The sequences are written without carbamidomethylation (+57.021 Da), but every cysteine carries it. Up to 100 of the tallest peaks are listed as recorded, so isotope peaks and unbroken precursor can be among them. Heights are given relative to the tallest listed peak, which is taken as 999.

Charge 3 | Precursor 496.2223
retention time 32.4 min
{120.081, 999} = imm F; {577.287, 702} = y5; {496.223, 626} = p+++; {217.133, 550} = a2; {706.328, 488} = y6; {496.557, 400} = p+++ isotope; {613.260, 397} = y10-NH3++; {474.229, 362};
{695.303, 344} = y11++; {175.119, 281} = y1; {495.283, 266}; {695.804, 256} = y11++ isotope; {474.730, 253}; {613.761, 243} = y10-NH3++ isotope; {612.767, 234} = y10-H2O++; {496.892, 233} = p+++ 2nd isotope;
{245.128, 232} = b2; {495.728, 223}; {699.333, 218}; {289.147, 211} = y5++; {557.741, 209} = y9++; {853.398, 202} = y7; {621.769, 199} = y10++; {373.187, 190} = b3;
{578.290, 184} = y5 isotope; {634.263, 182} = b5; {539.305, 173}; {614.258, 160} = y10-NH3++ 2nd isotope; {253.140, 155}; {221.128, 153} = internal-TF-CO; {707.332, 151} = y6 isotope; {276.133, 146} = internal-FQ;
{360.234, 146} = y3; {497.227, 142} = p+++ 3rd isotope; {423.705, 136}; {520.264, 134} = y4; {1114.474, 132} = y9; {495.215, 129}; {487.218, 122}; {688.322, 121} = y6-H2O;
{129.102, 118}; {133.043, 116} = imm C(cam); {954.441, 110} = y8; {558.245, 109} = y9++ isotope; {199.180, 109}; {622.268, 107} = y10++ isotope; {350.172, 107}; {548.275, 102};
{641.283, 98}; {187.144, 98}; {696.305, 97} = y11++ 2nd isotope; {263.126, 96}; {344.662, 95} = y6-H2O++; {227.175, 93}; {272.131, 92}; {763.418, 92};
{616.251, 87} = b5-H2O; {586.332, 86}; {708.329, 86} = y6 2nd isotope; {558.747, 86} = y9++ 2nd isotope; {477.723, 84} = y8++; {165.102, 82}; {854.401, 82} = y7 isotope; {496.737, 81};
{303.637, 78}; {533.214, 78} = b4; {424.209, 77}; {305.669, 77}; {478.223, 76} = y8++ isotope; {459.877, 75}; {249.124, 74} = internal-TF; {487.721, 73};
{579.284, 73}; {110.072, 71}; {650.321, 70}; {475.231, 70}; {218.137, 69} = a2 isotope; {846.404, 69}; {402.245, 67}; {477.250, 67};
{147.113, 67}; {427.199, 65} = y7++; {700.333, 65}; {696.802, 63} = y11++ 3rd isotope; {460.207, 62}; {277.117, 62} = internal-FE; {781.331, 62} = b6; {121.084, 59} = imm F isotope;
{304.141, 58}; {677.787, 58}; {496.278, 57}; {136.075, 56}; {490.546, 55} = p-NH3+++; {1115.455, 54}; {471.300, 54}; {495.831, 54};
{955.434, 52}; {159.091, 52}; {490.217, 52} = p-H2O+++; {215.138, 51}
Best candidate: PFQCTFEGCGKR - 99%
Elemental formula: C63H95N19O19S2 | Calculated mass: 1485.6493 Da | Precursor neutral mass: 1485.645 Da | Order taken from the database: G10-K11

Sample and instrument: The sample was sourced from Homo sapiens. The sample: strain: U2OS; treatment: untreated; time: 0 h; extract: His10-SUMO-2 conjugate purification (denaturing). Protease used: trypsin. Method used for fragmentation: HCD.